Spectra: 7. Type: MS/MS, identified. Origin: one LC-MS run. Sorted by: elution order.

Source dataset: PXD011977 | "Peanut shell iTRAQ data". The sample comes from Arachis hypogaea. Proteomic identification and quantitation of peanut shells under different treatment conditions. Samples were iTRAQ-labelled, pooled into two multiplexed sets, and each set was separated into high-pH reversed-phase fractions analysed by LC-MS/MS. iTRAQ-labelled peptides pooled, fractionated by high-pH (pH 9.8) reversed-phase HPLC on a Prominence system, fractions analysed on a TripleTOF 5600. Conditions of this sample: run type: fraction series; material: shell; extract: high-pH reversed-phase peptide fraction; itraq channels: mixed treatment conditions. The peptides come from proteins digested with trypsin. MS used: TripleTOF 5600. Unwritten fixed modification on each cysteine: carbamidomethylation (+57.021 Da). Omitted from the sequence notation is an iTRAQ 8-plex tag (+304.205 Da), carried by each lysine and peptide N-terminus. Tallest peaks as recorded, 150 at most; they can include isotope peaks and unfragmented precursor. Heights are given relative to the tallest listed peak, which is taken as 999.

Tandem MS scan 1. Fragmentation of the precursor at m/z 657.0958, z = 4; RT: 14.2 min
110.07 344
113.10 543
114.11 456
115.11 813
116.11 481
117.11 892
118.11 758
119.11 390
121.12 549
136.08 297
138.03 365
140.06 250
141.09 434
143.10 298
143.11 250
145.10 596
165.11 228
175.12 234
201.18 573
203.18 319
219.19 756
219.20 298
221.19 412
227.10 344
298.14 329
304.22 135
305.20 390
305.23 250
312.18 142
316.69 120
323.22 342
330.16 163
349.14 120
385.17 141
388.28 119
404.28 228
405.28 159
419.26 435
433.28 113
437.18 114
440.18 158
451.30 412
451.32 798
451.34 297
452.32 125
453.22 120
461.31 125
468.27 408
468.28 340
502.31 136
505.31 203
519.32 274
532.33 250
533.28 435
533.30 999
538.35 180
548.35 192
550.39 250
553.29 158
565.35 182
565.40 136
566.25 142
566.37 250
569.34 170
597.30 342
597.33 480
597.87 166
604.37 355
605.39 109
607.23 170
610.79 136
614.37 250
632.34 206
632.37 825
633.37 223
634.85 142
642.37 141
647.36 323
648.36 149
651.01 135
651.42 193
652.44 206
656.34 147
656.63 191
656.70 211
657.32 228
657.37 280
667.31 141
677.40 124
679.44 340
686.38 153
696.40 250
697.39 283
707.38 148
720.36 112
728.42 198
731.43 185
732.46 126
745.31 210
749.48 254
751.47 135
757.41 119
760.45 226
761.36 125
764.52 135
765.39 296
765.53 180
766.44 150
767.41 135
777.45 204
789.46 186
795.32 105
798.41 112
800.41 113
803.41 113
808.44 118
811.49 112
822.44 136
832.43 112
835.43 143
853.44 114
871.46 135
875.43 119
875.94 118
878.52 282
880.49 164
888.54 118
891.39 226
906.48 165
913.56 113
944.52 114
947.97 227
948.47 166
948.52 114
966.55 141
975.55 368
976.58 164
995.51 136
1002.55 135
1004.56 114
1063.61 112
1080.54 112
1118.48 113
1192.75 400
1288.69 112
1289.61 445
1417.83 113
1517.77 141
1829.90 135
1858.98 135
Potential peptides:
- NNVVPEHNEHFQVYYK (confidence 90%)
Mods: only the fixed ones; Stretches of unproven order: P5-E9, H10-F11
Annotation:
533.30  b_2
117.11  reporter
632.37  b_3
115.11  reporter
451.32  y_1
118.11  reporter
121.12  reporter
113.10  reporter
116.11  reporter
114.11  reporter
419.26  b_1
119.11  reporter
604.37  a_3
136.08  immonium Y
614.37  y_2
947.97  y_12++
633.37  b_3 13C
777.45  y_3
505.31  a_2
731.43  b_4
948.47  y_12++ 13C
875.43  b_12++
875.94  b_12++ 13C
1004.56  y_5
1288.69  y_7

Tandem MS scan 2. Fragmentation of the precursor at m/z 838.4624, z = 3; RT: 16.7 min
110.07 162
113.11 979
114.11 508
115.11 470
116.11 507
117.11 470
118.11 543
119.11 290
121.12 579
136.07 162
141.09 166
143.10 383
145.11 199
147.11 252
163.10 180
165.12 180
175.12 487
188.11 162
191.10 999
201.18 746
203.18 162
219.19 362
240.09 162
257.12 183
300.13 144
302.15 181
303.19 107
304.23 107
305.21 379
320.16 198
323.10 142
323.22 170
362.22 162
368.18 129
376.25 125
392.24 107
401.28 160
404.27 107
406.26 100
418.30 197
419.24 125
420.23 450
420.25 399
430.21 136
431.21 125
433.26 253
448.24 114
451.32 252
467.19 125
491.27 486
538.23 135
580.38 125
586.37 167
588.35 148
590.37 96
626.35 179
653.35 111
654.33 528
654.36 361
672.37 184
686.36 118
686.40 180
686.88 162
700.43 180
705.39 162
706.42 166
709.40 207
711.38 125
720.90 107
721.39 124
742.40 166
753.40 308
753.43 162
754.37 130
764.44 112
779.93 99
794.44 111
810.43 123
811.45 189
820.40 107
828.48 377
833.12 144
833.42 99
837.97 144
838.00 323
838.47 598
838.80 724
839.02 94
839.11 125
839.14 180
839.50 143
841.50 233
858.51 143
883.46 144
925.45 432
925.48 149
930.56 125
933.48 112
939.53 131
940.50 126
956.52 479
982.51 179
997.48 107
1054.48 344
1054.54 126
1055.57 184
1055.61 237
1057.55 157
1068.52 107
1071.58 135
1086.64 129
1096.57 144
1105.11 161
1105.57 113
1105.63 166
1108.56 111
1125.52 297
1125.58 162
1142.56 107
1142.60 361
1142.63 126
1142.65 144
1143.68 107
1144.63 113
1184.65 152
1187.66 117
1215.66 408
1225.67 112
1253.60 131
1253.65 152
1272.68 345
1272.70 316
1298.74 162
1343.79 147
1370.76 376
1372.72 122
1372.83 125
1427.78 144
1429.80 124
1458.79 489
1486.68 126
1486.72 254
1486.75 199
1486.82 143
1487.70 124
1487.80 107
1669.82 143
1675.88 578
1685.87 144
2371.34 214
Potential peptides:
- SGRPGVVEEGVSVQQNNALLR (confidence 99%)
Mods: only the fixed ones; Stretches of unproven order: G2-R3, P4-V6, V7-E8, Q15-N16, N17-A18
Annotation:
113.11  reporter
838.47  precursor+++
121.12  reporter
118.11  reporter
114.11  reporter
116.11  reporter
1458.79  b_12
175.12  y_1
956.52  y_8
115.11  reporter
117.11  reporter
1215.66  b_9
828.48  y_7
1272.68  b_10
119.11  reporter
1055.61  y_9
841.50  b_6-NH3
811.45  y_7-NH3
686.40  b_11++
586.37  y_5
742.40  b_5-NH3
1298.74  y_12
705.39  y_13-H2O++
1125.58  y_10-NH3
401.28  y_3
588.35  b_3-NH3
1427.78  y_13
858.51  b_6
1086.64  b_8
1142.63  y_10
721.39  b_12-NH3++
392.24  b_1
720.90  b_12-H2O++
303.19  b_3++

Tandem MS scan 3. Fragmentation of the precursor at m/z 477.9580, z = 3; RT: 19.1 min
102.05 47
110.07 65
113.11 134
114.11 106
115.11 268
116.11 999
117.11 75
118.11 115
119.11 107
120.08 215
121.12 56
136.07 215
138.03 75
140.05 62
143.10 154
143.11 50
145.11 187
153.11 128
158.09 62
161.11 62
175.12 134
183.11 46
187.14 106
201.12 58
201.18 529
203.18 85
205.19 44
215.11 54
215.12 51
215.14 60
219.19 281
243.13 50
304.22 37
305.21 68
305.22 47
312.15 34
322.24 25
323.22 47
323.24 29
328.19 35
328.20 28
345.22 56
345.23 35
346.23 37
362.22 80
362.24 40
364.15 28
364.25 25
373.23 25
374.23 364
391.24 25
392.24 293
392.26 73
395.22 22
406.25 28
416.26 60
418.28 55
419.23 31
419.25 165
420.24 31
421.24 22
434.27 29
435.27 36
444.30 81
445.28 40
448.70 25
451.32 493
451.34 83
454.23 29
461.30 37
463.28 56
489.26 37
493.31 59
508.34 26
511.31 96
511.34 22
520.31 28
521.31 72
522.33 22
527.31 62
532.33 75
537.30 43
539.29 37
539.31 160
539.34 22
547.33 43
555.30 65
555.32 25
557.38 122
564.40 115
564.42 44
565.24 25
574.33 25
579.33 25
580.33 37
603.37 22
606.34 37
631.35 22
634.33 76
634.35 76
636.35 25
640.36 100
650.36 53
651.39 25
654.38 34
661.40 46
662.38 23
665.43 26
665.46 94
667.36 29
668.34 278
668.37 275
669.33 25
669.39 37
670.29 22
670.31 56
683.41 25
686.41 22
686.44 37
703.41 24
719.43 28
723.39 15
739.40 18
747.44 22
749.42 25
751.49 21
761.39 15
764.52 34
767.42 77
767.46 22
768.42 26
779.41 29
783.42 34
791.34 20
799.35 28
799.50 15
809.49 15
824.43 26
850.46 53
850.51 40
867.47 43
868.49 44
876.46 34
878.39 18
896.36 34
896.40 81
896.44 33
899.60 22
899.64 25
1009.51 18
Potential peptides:
- SFEVTLK (confidence 98%)
Mods: only the fixed ones; Stretches of unproven order: none
Annotation:
116.11  reporter
451.32  y_1
392.24  b_1
115.11  reporter
539.31  b_2
113.11  reporter
118.11  reporter
564.40  y_2
119.11  reporter
114.11  reporter
640.36  a_3
511.31  a_2
767.42  b_4
117.11  reporter
521.31  b_2-H2O
121.12  reporter
850.46  b_5-H2O
102.05  immonium E
764.52  y_4
364.25  a_1
749.42  b_4-H2O
Likely co-fragmented peptide: GTGNLELVAVR, charge 3, m/z 478.28; its peaks: y_1 175.12, y_3 345.22, y_4 444.30, b_2 463.28, y_5 557.38, y_7 799.50

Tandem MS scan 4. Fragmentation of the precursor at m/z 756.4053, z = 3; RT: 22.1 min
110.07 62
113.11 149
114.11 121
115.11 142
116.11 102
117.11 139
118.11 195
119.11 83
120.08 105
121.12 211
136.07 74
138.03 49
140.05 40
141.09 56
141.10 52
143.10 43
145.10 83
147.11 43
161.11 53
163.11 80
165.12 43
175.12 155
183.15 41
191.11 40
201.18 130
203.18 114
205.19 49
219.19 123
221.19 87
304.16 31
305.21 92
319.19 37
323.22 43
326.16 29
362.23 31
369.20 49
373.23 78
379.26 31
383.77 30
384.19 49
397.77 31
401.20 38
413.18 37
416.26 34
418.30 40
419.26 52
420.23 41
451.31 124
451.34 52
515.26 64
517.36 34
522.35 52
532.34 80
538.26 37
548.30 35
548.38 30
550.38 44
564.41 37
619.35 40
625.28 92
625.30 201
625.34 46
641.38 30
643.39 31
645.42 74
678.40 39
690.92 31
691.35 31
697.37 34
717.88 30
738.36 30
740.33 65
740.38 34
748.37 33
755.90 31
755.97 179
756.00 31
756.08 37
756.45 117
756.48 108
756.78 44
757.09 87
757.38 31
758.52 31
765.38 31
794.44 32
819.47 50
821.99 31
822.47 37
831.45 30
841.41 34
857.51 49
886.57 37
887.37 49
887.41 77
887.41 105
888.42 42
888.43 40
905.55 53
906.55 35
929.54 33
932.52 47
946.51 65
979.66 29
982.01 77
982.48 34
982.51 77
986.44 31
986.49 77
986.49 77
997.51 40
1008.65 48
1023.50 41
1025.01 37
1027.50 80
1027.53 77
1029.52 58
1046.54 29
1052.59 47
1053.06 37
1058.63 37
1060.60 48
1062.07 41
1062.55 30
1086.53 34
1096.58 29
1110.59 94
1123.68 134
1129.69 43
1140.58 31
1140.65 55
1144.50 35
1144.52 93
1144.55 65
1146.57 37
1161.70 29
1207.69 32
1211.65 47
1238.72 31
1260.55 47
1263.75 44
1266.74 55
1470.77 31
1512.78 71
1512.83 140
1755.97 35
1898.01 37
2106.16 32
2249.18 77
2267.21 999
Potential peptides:
- GKLTDGTVFDSSFER (confidence 90%)
Mods: only the fixed ones; Stretches of unproven order: L3-T4, G6-T7, S12-F13
Annotation:
2267.21  precursor
121.12  reporter
625.30  y_5
118.11  reporter
175.12  y_1
113.11  reporter
115.11  reporter
117.11  reporter
1123.68  b_5
114.11  reporter
116.11  reporter
1144.52  y_10
119.11  reporter
887.41  y_7
740.33  y_6
1008.65  b_4
1263.75  b_7-H2O
538.26  y_4
304.16  y_2
362.23  b_1
397.77  b_2++
690.92  b_8++
986.44  y_8
641.38  b_7++

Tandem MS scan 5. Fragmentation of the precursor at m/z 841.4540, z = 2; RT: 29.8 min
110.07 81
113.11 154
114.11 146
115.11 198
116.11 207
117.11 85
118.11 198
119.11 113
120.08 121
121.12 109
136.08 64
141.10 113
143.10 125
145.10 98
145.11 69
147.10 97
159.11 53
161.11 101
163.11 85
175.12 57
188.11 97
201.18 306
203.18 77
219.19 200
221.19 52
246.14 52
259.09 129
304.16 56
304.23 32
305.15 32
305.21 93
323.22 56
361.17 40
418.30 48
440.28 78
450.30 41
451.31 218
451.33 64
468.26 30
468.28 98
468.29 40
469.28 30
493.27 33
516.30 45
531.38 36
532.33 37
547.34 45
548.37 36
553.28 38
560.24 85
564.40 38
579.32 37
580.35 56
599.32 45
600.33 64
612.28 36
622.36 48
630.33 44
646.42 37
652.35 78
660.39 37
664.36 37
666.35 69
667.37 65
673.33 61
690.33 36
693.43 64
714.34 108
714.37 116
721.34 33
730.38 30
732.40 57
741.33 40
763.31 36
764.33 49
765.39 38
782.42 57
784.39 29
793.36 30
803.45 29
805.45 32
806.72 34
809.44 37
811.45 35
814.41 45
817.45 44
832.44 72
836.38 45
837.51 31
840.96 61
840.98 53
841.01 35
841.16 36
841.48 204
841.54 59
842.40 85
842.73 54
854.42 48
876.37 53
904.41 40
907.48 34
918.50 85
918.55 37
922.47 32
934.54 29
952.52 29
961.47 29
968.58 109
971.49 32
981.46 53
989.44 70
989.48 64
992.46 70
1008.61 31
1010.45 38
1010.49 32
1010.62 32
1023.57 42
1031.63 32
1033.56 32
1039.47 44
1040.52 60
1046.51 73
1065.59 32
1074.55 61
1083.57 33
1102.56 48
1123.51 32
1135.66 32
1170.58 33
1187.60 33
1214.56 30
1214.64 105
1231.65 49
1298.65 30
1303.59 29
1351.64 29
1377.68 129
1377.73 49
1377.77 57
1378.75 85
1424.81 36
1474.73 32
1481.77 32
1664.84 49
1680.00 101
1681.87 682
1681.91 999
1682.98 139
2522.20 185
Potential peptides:
- YMDQFLEK (confidence 90%)
Mods: only the fixed ones; Stretches of unproven order: Q4-F5
Annotation:
1681.91  precursor
451.31  y_1
116.11  reporter
115.11  reporter
118.11  reporter
113.11  reporter
114.11  reporter
119.11  reporter
968.58  y_5
121.12  reporter
714.34  b_3
1214.64  y_7
468.28  b_1
305.21  whole tag
117.11  reporter
440.28  a_1
832.44  precursor-H2O++
136.08  immonium Y
989.48  b_5
693.43  y_3
1102.56  b_6
599.32  b_2
1065.59  y_6-H2O
1214.56  b_7-NH3
469.28  b_1 13C

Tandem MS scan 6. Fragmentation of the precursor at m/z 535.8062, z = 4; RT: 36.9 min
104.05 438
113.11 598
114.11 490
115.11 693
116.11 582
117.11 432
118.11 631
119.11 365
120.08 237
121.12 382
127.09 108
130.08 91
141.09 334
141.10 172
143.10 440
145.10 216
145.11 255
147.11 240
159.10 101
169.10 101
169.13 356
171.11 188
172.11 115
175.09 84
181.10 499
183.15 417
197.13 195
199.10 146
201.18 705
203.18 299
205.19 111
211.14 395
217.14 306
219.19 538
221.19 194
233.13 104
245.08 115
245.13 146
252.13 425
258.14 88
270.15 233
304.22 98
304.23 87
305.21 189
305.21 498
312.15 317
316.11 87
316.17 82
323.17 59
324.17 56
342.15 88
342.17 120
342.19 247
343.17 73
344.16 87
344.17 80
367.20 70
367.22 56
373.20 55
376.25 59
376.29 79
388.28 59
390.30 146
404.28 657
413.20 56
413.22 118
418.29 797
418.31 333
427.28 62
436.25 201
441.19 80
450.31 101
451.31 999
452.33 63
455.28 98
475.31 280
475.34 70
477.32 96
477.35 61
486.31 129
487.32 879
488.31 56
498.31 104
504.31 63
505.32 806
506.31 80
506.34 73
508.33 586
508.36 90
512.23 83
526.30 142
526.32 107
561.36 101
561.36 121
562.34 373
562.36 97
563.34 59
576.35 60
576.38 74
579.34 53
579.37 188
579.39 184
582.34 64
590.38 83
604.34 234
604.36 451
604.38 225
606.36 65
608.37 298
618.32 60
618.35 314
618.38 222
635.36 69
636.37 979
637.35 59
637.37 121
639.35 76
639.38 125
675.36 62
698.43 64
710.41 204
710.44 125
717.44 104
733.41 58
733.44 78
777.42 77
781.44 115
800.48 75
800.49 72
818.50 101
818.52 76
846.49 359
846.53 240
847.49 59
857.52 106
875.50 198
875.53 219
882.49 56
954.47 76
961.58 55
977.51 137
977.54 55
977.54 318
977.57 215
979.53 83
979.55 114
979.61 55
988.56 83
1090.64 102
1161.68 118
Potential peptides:
- ISMPIMIAPTAMQK (confidence 99%)
Mods: only the fixed ones; Stretches of unproven order: none
Annotation:
451.31  y_1
636.37  b_3
487.32  b_2-H2O
505.32  b_2
418.29  b_1
115.11  reporter
118.11  reporter
113.11  reporter
116.11  reporter
305.21  whole tag
114.11  reporter
104.05  immonium M
117.11  reporter
121.12  reporter
562.34  y_2-NH3
119.11  reporter
846.49  b_5
977.54  b_6
618.35  b_3-H2O
608.37  a_3
710.41  y_3
579.37  y_2
390.30  a_1
526.30  internal PIMIA
637.37  b_3 13C
561.36  y_2-H2O
1161.68  b_8
781.44  y_4
979.55  y_6
1090.64  b_7
818.50  a_5
477.32  a_2
639.35  y_9-NH3++
582.34  y_8++
563.34  y_2-NH3 13C
847.49  b_5 13C
733.41  b_4
882.49  y_5

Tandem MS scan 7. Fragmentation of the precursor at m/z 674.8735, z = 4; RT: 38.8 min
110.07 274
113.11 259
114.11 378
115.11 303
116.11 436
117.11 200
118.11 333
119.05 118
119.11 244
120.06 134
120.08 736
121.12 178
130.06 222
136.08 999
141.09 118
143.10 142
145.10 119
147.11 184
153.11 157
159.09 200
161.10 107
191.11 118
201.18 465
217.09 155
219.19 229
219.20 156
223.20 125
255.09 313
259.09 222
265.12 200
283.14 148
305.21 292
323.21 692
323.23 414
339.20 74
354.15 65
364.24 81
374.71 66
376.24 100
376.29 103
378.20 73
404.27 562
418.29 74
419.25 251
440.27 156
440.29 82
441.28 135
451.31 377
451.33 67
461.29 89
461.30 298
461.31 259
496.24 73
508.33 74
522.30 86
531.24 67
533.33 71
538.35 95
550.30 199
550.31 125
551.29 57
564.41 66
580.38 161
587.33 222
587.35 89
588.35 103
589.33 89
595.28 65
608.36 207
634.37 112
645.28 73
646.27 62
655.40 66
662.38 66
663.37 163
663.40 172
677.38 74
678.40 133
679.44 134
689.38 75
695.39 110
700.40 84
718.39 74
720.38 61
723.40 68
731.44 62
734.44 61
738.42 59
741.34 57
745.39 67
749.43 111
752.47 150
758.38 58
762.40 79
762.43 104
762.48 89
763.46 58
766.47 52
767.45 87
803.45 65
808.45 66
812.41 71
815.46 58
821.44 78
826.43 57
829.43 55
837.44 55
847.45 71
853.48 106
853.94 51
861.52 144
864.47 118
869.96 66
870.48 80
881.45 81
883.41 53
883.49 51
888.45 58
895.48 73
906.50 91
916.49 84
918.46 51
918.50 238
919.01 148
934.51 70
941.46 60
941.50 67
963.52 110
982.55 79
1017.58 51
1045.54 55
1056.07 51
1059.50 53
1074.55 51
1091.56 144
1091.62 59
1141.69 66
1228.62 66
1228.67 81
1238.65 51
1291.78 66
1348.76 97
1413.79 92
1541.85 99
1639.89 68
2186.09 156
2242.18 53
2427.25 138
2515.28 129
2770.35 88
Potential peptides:
- NMLVVPPGSGIVHQVNLEYLGR (confidence 90%)
Mods: only the fixed ones; Stretches of unproven order: G8-S9, G10-H13, N16-R22
Annotation:
136.08  immonium Y
116.11  reporter
114.11  reporter
118.11  reporter
115.11  reporter
305.21  whole tag
110.07  immonium H
113.11  reporter
419.25  b_1
119.11  reporter
918.50  y_17++
117.11  reporter
550.30  b_2
121.12  reporter
663.37  b_3
919.01  y_17++ 13C
861.52  b_5
1091.56  y_9
864.47  y_7
749.43  y_13++
963.52  y_8
522.30  a_2
821.44  y_15++
847.45  y_7-NH3
869.96  y_16++
803.45  b_13++
551.29  b_2 13C
1074.55  y_9-NH3
1017.58  y_19++